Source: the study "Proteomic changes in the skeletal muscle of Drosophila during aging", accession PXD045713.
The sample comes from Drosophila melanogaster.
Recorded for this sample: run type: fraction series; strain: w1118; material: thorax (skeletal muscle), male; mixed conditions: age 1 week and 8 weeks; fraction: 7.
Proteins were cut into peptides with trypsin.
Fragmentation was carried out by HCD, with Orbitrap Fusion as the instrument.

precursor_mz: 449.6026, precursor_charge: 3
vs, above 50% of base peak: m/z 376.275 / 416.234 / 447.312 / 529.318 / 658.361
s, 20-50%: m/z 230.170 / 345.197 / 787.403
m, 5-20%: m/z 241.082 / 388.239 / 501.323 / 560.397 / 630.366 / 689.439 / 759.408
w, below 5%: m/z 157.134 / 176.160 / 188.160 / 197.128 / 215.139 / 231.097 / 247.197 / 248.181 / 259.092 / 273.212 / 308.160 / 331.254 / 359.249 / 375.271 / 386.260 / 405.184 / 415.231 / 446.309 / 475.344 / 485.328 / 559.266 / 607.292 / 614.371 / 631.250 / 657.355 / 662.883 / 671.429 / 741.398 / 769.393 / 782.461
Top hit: [TMT6plex]-DALEELAK[TMT6plex]
Match confidence: confident, 99%
Other contenders: nothing close
Modified residues: a TMT 6/10/11-plex tag on the N-terminus and a TMT 6/10/11-plex tag on K8
Molecular formula: C54[13C]8H105N11[15N]2O19
Precursor error: +0.1 ppm
Matched intensity: 91%
Protein match: LD40224p (Grx3, Q9VJZ6)
Observed mass: 1345.786 Da
Ions assigned:
ion	m/z
y1	376.275
y2	447.312
y3	560.397
y4	689.439
b1	345.197
b2	416.234
b3	529.318
b4	658.361
b5	787.403
y1-NH3	359.249
y4-H2O	671.429
b5-H2O	769.393
a2	388.239
a3	501.323
a4	630.366
a5	759.408
int(EE-CO)	231.097
int(EE-H2O)	241.082
int(EE)	259.092
whole tag	230.170